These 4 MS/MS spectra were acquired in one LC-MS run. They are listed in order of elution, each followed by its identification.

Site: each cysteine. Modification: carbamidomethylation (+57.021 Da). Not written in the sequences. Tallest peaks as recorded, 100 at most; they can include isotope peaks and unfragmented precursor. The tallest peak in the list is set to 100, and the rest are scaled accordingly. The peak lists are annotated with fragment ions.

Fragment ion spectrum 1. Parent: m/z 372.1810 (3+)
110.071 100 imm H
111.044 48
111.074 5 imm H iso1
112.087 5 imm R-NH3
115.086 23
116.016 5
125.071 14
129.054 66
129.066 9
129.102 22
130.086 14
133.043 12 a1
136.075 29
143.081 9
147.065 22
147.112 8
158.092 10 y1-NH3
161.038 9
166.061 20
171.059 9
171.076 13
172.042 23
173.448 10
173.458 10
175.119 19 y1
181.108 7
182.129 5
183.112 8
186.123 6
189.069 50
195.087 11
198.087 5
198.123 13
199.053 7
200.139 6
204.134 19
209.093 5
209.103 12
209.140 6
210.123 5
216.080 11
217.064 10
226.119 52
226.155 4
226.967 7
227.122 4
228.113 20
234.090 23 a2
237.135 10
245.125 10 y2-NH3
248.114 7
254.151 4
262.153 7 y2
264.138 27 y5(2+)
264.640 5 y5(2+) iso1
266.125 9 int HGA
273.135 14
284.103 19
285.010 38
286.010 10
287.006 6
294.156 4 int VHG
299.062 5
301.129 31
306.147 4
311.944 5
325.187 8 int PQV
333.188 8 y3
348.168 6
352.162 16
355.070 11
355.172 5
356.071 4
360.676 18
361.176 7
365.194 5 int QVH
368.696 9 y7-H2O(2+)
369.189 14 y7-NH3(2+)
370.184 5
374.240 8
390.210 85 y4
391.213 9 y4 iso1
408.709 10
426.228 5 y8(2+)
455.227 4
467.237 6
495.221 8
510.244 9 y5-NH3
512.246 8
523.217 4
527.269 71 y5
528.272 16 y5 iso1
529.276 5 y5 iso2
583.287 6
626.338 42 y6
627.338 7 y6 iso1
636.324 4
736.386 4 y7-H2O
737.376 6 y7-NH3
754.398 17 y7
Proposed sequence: CTPQVHGASR at M+2
Estimated confidence: secure

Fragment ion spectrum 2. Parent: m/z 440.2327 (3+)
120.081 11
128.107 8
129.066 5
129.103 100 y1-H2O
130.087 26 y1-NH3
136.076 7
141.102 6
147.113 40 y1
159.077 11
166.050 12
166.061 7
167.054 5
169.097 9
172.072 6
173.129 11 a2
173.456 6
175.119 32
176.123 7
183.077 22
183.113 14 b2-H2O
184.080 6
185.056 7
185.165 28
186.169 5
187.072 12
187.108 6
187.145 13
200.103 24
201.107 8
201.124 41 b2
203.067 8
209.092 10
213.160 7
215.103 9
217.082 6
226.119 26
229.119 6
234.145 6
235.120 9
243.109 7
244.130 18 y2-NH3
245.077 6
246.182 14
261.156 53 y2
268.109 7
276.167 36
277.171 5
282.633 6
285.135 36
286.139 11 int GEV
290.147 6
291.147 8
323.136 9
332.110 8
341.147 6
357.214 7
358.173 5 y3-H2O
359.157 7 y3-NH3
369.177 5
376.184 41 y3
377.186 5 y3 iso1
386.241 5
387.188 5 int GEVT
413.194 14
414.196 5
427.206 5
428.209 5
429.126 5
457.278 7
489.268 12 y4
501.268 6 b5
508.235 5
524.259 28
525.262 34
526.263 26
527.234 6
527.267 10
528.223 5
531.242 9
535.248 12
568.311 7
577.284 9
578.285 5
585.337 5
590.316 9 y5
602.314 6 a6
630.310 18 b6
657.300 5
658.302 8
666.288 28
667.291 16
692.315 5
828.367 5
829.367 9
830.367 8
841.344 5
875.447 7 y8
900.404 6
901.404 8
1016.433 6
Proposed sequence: VTDKGEVTIN[Deamidated]NK
Estimated confidence: secure

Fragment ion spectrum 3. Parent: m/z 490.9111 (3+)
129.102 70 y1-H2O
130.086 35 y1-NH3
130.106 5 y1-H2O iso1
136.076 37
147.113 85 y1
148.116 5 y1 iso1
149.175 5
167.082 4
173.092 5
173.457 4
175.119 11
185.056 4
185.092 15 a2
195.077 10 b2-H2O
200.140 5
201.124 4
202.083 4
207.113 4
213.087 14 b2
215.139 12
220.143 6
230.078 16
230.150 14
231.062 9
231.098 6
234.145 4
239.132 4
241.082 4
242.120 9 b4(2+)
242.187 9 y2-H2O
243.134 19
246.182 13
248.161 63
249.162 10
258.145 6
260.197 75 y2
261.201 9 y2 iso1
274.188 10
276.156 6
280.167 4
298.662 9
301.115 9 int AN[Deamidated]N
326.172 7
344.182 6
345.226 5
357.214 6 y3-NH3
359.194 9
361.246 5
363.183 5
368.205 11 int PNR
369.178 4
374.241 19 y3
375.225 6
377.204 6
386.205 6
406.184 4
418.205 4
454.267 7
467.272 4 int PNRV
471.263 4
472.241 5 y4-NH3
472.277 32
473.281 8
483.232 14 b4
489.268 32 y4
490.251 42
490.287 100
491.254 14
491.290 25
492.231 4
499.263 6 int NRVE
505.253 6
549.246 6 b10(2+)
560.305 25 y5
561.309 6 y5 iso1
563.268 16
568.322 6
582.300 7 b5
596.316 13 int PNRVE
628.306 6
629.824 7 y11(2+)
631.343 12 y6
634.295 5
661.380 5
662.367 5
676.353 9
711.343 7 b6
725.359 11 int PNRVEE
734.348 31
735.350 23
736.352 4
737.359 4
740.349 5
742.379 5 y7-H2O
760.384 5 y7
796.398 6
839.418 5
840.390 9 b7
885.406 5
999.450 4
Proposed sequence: DPNRVEEAAN[Deamidated]NLK
Estimated confidence: probable
Also possible: DPNRVEEAANN[Deamidated]LK, outside chance
Positional isomers that this scan does not fully resolve.

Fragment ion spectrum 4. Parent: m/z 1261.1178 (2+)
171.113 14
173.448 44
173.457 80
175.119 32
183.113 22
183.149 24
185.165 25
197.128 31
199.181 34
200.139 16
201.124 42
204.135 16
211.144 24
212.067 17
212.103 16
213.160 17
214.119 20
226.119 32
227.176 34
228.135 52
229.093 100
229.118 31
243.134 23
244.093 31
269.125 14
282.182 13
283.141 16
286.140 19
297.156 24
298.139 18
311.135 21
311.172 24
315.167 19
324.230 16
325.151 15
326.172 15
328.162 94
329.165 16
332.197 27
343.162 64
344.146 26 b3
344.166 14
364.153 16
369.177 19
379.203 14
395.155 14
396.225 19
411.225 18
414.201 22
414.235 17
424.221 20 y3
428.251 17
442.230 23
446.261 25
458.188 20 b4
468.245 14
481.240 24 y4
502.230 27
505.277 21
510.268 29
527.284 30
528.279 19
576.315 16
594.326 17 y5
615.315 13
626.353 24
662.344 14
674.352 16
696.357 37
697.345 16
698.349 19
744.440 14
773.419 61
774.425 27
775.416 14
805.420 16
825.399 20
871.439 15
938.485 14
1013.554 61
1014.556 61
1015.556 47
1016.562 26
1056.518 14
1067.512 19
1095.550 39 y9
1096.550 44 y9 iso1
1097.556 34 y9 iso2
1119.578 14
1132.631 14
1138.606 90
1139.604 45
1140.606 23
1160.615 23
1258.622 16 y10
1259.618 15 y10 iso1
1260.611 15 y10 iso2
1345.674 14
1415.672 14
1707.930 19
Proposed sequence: DDLNLTFDIDVYPQFELGNYK at M+2
Estimated confidence: probable

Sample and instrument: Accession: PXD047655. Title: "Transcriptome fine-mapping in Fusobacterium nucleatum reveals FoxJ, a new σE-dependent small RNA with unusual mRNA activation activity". The specimen is from Fusobacterium nucleatum subsp. nucleatum ATCC 23726. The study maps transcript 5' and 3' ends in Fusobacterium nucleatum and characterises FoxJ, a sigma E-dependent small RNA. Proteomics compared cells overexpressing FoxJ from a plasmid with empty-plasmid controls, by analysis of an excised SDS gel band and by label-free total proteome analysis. The sample: strain: ATCC 23726; material: cells; genome: NZ_CP028109.1. Enzyme used for proteolysis: trypsin. The mass spectrometer used was Orbitrap Fusion, with HCD as the fragmentation method.